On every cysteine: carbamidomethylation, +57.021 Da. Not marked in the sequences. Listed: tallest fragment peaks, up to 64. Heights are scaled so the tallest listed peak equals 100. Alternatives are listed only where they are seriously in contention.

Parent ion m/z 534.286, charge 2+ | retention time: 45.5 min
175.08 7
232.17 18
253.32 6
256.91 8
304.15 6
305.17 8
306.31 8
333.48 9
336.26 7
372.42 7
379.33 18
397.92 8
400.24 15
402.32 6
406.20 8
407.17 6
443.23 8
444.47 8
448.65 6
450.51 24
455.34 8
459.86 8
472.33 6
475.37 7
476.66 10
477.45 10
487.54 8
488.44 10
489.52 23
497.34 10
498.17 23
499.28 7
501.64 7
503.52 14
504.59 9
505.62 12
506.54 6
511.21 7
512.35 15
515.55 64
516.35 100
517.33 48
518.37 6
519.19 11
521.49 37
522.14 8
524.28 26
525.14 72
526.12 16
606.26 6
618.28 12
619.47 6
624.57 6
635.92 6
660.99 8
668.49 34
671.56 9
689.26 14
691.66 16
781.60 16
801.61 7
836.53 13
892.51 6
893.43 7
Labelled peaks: 175.08 y1 | 232.17 y2 | 379.33 y3 | 450.51 y4 | 521.49 y5 | 668.49 y6 | 781.60 y7 | 455.34 y8 2+ | 400.24 b4 | 618.28 b6 | 689.26 b7 | 836.53 b8 | 893.43 b9 | 892.51 y8-NH3 | 671.56 b7-H2O | 372.42 a4 | 525.14 prec-H2O 2+ | 619.47 b6 13C
Sequences that fit:
1) TGQLFAAFGR 99%
Formula: C49H74N14O13
Monoisotopic mass: 1066.5560 Da
From protein: DNA-directed RNA polymerase I subunit RPA1 (TRP11, P16355)
Residues: 801-810
Protein's organism: Trypanosoma brucei
Observed mass: 1066.557 Da
Order not fixed by the main ion series: T1-G2

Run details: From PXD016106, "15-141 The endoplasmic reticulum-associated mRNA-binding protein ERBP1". In terms of species, the sample is from Trypanosoma brucei. Sample conditions: material: bloodstream-form cells, affinity-purified protein complexes; extract: tandem affinity purification eluate. Enzymatic digestion was performed using trypsin. Fragmentation was carried out by CID, with LTQ Orbitrap as the instrument. Fragment masses are of low resolution, good to about 0.5 m/z.